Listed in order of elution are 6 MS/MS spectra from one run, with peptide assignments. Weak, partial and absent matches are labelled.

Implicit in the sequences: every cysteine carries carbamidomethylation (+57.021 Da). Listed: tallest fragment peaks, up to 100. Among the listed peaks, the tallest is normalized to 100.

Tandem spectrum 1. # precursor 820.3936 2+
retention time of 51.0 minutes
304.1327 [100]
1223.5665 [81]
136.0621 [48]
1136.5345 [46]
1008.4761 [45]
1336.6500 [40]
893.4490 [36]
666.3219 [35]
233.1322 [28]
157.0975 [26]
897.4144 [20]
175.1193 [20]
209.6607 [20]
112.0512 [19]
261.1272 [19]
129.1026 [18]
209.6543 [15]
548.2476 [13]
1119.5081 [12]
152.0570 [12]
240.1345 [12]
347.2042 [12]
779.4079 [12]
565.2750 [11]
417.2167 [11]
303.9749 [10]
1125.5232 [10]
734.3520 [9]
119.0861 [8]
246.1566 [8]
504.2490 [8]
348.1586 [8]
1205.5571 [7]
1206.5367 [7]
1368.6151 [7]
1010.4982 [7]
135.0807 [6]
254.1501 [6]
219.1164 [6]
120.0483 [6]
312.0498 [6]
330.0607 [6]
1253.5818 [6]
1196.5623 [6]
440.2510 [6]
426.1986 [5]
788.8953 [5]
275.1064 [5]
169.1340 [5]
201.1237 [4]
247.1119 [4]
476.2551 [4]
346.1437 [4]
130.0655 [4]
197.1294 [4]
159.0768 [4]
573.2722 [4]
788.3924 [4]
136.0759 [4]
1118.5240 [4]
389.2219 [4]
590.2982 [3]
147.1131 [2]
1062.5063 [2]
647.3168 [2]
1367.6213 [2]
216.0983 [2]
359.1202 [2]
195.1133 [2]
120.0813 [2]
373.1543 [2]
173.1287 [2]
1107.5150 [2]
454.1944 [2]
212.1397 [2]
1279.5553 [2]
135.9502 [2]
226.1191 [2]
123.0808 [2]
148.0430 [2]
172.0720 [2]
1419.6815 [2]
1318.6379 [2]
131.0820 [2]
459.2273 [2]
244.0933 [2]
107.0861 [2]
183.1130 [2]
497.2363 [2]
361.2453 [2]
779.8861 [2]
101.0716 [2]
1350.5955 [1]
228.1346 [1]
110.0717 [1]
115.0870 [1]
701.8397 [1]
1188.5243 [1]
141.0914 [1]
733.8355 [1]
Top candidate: GVM(ox)LSQDNITW(diox)TAR
Reliability: 0.90
Labelled peaks:
101.0716 → imm. Q
129.1026 → a2
157.0975 → b2
173.1287 → LS-CO internal
175.1193 → y1
183.1130 → LS-H2O internal
201.1237 → LS internal
216.0983 → SQ internal
219.1164 → VM(ox)-CO internal
228.1346 → NI internal
233.1322 → M(ox)L-CO internal
240.1345 → b3-CH4SO
244.0933 → QD internal
246.1566 → y2
247.1119 → VM(ox) internal
261.1272 → M(ox)L internal
304.1327 → b3
347.2042 → y3
348.1586 → M(ox)LS internal
389.2219 → a4
417.2167 → b4
440.2510 → b5-CH4SO
476.2551 → a5
504.2490 → b5
548.2476 → y4-NH3
565.2750 → y4
666.3219 → y5
733.8355 → y12-NH3^2
779.4079 → y6
788.3924 → p-CH4SO^2
788.8953 → p-CH4SO^2 iso1
893.4490 → y7
1008.4761 → y8
1118.5240 → y9-H2O
1119.5081 → y9-NH3
1136.5345 → y9
1205.5571 → y10-H2O
1206.5367 → y10-NH3
1223.5665 → y10
1318.6379 → y11-H2O
1336.6500 → y11
1419.6815 → y12-CH4SO

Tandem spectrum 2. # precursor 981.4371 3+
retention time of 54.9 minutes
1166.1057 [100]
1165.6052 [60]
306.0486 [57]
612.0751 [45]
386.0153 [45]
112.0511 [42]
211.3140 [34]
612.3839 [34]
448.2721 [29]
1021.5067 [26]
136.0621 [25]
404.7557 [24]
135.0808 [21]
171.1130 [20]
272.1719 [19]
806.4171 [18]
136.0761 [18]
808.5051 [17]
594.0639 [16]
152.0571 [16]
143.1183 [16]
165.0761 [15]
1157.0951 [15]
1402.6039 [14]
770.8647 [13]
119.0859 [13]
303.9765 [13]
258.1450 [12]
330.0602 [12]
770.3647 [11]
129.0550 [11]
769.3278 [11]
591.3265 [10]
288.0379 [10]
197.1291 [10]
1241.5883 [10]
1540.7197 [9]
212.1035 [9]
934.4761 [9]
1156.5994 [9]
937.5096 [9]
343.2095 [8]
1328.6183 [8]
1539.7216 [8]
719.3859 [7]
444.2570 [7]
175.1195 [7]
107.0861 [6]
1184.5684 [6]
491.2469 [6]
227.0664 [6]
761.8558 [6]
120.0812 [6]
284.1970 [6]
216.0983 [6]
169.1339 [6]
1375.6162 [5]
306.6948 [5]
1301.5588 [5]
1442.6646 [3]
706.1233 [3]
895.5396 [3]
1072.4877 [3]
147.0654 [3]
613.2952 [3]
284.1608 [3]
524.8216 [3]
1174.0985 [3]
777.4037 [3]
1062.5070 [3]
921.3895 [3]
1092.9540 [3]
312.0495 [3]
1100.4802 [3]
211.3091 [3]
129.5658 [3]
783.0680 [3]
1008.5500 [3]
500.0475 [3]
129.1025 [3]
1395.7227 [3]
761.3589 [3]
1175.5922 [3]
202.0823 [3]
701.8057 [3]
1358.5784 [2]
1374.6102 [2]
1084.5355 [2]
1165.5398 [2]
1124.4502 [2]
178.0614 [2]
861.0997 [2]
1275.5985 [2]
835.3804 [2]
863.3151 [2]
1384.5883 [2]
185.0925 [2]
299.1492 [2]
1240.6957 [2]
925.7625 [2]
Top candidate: GGYDGYRPSFSNTPNSGYSQSQFTAPR with an M+1 precursor
Reliability: 0.65
Alternative assignments: GGYDGYRPSFSNTPN(deam)SGYSQSQFTAPR, probability 0.20
A deamidated peptide is hard to tell from a heavier isotope of the unmodified one.
Labelled peaks for the first candidate:
120.0812 → imm. F
136.0761 → imm. Y
175.1195 → y1
272.1719 → y2
343.2095 → y3
444.2570 → y4
591.3265 → y5
701.8057 → b13^2
719.3859 → y6
761.3589 → y14-H2O^2
761.8558 → y14-NH3^2
769.3278 → b7
770.3647 → y14^2
770.8647 → y14^2 iso1
806.4171 → y7
934.4761 → y8
1021.5067 → y9
1072.4877 → a10
1100.4802 → b10
1184.5684 → y10
1241.5883 → y11
1301.5588 → b12
1328.6183 → y12
1374.6102 → a13
1375.6162 → a13 iso1
1384.5883 → b13-H2O
1402.6039 → b13
1442.6646 → y13
1539.7216 → y14
1540.7197 → y14 iso1

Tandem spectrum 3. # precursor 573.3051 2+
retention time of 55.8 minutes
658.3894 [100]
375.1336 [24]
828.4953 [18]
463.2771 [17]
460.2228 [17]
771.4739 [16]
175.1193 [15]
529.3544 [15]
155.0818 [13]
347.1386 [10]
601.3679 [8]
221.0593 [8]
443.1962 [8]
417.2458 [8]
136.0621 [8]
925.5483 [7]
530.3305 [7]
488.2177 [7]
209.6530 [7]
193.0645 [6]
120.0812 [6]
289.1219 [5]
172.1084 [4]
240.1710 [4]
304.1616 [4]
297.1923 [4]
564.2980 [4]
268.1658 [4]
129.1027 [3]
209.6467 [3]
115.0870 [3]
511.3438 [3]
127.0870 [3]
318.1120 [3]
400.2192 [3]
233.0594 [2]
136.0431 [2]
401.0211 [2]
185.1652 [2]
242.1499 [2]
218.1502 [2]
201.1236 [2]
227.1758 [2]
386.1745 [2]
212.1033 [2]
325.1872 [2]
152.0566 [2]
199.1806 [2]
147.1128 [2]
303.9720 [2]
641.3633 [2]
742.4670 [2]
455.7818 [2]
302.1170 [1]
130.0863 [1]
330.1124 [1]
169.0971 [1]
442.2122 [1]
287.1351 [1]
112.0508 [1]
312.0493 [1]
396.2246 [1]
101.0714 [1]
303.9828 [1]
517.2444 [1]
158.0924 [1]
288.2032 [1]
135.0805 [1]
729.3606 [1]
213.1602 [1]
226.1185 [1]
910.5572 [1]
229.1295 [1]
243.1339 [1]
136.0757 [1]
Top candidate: M(diox)GPGIGAILER
Reliability: 0.80
Labelled peaks:
127.0870 → GP-CO internal
136.0431 → a1
155.0818 → GP internal
158.0924 → y1-NH3
175.1193 → y1
193.0645 → a2
199.1806 → IL-CO internal
212.1033 → GPG internal
221.0593 → b2
227.1758 → IL internal
242.1499 → IGA internal
243.1339 → LE internal
268.1658 → PGI internal
287.1351 → y2-NH3
304.1616 → y2
318.1120 → b3
325.1872 → GPGI internal
347.1386 → a4
375.1336 → b4
396.2246 → PGIGA internal
400.2192 → y3-NH3
417.2458 → y3
460.2228 → a5
463.2771 → y9^2
488.2177 → b5
530.3305 → y4
564.2980 → p-H2O^2
601.3679 → y5
641.3633 → y6-NH3
658.3894 → y6
729.3606 → b8
771.4739 → y7
828.4953 → y8
925.5483 → y9

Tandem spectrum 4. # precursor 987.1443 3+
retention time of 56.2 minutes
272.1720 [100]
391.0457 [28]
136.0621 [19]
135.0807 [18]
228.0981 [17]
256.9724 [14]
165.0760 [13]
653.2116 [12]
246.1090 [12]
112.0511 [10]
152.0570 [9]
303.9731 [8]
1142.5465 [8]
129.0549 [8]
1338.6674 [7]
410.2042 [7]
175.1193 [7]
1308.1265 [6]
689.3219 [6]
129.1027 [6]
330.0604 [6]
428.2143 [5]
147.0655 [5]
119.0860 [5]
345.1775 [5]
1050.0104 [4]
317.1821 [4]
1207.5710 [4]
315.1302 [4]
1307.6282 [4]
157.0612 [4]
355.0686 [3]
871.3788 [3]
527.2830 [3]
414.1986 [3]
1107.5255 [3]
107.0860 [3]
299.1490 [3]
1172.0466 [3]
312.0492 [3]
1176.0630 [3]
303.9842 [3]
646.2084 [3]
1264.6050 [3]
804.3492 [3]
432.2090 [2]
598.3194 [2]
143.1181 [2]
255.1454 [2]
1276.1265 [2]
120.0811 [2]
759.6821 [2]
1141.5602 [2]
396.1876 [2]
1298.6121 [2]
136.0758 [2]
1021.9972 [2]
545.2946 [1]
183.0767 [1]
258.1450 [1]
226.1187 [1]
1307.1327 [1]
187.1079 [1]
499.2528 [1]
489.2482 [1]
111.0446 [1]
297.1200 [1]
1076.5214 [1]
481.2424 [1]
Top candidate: SSAVSLAENGVM(ox)AEEKPVPQLN(deam)GSTGDPR with an M+2 precursor
Reliability: 0.90
Labelled peaks:
157.0612 → b2-H2O
175.1193 → y1
187.1079 → VS internal
226.1187 → PQ internal
228.0981 → b3-H2O
246.1090 → b3
255.1454 → y2-NH3
258.1450 → EK internal
272.1720 → y2
297.1200 → AEN-H2O internal
315.1302 → AEN internal
317.1821 → a4
345.1775 → b4
414.1986 → b5-H2O
428.2143 → LAEN internal
432.2090 → b5
527.2830 → b6-H2O
545.2946 → b6
598.3194 → b7-H2O
689.3219 → y7
804.3492 → y8
1050.0104 → y20^2
1142.5465 → y11
1298.6121 → y25-NH3^2
1307.1327 → y25^2
1307.6282 → y25^2 iso1
1308.1265 → y25^2 iso2
1338.6674 → y13

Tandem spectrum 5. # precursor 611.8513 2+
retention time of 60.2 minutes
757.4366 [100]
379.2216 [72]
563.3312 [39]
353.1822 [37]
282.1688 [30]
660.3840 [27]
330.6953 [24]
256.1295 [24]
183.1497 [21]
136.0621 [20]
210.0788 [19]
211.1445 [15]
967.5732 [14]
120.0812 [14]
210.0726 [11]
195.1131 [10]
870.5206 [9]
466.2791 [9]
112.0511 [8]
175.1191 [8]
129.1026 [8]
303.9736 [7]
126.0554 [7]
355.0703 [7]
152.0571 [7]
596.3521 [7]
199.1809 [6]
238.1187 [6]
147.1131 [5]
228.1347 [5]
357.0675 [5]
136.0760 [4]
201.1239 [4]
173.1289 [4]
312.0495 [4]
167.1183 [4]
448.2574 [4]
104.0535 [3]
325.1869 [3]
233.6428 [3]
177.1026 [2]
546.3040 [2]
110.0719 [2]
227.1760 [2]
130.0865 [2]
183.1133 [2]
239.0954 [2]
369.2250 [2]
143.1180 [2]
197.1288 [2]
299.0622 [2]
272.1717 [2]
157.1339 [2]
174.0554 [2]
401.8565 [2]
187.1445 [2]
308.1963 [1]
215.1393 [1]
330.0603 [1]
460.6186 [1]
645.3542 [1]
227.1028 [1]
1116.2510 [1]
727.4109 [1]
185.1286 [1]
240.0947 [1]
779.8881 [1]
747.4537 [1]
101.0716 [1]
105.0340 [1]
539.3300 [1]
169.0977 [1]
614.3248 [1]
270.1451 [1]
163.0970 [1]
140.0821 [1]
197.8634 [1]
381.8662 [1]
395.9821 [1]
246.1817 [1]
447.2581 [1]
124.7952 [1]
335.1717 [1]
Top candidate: (fo)-NLPLPPPPPPR
Reliability: 0.85
Labelled peaks:
167.1183 → PP-CO internal
175.1191 → y1
183.1497 → LP-CO internal
195.1131 → PP internal
211.1445 → LP internal
228.1347 → a2
238.1187 → b2-H2O
256.1295 → b2
272.1717 → y2
282.1688 → y5^2
308.1963 → PLP internal
325.1869 → a3
330.6953 → y6^2
335.1717 → b3-H2O
353.1822 → b3
369.2250 → y3
379.2216 → y7^2
448.2574 → b4-H2O
466.2791 → y4
546.3040 → y5-NH3
563.3312 → y5
870.5206 → y8
967.5732 → y9

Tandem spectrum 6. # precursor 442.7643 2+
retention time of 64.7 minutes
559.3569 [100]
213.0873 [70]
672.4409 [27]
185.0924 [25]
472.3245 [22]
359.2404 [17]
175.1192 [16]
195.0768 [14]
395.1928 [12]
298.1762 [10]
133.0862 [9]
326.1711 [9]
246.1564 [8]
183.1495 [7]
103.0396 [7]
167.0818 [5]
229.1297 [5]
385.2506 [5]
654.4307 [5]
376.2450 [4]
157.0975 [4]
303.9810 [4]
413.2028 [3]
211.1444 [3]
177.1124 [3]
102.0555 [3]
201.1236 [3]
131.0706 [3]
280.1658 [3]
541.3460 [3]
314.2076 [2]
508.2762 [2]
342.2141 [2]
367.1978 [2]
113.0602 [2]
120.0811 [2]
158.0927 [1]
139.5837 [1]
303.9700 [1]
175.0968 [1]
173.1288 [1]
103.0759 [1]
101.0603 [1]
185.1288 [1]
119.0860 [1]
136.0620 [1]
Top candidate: (fo)-SPLSLIAR
Reliability: 0.90
Labelled peaks:
158.0927 → y1-NH3
173.1288 → LS-CO internal
175.1192 → y1
183.1495 → PL-CO internal
185.0924 → a2
185.1288 → IA internal
195.0768 → b2-H2O
201.1236 → LS internal
211.1444 → PL internal
213.0873 → b2
229.1297 → y2-NH3
246.1564 → y2
298.1762 → a3
314.2076 → LSL internal
326.1711 → b3
342.2141 → y3-NH3
359.2404 → y3
376.2450 → y7-H2O^2
385.2506 → y7^2
395.1928 → b4-H2O
413.2028 → b4
472.3245 → y4
508.2762 → b5-H2O
541.3460 → y5-H2O
559.3569 → y5
654.4307 → y6-H2O
672.4409 → y6

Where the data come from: Derived from Mus musculus. The sample: material: brain hemisphere dissociated cells; genotype: wild type (R6/2 littermate); treatment: UV cross-linked (254 nm); extract: oligo(dT) pull-down of RNA-bound peptides; method: Q Exactive HF, C18 nanoLC, DDA. Protein cleavage by trypsin. Precursor fragmentation: HCD.